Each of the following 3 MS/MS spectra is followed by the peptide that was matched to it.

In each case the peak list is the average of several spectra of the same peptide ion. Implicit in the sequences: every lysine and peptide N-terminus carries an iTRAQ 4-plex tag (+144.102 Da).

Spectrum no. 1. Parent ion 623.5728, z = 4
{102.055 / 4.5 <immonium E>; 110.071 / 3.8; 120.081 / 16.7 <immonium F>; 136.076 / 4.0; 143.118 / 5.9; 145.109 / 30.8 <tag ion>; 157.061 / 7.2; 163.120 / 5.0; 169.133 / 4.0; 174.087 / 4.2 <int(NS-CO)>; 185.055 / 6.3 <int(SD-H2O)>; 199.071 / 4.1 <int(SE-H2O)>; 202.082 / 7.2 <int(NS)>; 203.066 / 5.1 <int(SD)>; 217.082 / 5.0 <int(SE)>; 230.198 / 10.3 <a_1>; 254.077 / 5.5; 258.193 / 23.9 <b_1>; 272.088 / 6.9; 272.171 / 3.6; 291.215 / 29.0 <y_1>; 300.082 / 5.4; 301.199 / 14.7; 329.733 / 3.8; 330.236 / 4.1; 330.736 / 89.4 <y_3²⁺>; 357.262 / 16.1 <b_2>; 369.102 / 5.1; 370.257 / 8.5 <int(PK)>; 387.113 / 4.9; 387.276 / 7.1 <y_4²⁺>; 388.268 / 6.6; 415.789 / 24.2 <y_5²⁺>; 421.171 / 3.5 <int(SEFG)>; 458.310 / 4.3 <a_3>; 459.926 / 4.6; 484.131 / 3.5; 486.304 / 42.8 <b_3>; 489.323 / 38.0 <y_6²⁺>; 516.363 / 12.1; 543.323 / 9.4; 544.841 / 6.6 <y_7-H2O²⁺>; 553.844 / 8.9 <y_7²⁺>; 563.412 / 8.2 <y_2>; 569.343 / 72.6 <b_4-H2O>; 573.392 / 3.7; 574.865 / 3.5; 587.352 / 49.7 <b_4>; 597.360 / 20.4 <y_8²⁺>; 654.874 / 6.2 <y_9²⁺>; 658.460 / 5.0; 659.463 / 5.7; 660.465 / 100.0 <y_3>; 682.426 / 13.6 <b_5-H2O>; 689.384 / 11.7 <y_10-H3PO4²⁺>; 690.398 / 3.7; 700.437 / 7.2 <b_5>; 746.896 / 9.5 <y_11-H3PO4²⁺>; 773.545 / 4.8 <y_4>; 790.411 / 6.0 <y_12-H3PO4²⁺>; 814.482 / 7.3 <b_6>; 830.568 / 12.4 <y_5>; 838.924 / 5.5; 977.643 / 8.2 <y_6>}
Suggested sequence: IVETINSDS[+79.9663]DSEFGIPKK 0.90; else IVETINS[+79.9663]DSDSEFGIPKK 0.05
Same sequence; the site is what is uncertain.

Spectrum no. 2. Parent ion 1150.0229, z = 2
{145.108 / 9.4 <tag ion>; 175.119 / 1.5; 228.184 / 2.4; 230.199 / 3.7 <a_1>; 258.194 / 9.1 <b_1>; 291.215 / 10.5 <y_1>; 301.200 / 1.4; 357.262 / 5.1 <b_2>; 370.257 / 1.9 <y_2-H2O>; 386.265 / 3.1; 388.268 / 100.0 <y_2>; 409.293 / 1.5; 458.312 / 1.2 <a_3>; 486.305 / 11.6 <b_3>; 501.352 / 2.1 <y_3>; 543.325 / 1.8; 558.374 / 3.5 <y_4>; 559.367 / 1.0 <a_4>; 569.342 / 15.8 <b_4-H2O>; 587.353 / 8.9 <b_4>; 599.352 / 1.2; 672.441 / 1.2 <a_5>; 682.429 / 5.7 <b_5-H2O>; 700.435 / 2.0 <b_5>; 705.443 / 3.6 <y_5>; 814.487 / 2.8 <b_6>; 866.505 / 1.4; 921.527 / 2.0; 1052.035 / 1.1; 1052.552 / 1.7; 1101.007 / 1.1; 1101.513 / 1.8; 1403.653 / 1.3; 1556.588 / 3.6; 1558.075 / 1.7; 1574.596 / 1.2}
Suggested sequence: IVETINS[+79.9663]DS[+79.9663]DSEFGIPK 0.85; else IVETINS[+79.9663]DSDS[+79.9663]EFGIPK 0.05
Same sequence; the site is what is uncertain.

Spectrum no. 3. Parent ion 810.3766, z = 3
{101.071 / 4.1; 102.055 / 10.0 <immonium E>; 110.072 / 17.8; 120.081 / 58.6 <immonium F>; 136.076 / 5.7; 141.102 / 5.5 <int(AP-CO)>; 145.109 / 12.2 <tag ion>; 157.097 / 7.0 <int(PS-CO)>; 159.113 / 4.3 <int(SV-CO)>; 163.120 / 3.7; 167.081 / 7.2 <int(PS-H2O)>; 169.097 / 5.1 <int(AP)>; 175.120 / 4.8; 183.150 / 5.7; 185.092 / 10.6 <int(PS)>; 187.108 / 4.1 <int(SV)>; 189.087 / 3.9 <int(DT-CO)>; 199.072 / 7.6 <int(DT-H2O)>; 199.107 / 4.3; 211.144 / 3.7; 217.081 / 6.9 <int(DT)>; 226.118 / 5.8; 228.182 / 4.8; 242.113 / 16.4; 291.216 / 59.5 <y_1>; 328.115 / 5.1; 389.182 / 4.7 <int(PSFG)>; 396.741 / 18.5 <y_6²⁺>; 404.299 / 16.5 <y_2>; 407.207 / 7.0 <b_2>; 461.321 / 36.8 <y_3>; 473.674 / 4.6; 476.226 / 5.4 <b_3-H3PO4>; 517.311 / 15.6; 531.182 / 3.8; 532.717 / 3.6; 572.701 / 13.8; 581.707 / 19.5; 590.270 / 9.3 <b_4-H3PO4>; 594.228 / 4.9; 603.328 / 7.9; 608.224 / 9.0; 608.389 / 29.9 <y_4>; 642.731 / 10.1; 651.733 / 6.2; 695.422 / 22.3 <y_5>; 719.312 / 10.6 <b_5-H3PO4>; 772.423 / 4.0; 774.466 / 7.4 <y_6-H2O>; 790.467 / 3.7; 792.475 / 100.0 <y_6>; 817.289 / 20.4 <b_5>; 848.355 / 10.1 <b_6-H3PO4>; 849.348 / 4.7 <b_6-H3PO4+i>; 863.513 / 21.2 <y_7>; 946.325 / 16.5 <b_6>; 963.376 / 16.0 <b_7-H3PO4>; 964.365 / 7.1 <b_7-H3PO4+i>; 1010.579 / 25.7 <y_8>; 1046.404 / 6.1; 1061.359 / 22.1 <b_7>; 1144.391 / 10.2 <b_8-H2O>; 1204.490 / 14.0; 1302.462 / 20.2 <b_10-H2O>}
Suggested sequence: FDS[+79.9663]NEEDTASVFAPSFGLK 0.99

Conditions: The sample material stems from Mus musculus. For these spectra the fragmentation method was HCD.